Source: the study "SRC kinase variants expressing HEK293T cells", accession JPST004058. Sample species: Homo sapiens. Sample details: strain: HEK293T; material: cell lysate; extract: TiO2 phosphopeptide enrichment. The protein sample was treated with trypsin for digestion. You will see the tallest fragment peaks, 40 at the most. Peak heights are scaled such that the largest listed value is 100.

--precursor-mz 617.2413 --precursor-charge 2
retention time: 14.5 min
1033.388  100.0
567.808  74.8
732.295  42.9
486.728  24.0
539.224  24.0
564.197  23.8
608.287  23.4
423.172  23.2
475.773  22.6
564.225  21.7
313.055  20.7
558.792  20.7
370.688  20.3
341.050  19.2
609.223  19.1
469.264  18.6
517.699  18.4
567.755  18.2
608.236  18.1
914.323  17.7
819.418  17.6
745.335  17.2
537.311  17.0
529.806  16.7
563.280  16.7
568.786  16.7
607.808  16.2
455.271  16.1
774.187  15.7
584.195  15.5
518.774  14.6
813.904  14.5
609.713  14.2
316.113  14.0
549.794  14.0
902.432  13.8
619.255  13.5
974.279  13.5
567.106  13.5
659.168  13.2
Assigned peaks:
  732.295 y5
  1033.388 y8
  316.113 b3
  974.279 b8
  608.236 precursor-H2O²⁺
Leading candidate: AEDGENY[Phospho]DIK [probable]
Mods: phosphorylation on Y7
Molecular formula: C48H73N12O24P
Error: +6.7 ppm
Share of listed intensity explained: 22%
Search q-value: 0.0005
Protein: Tubulin-specific chaperone A (TBCA, O75347)
Organism: Homo sapiens
Order not shown by the fragments: A1-E2, G4-E5, N6-D8, I9-K10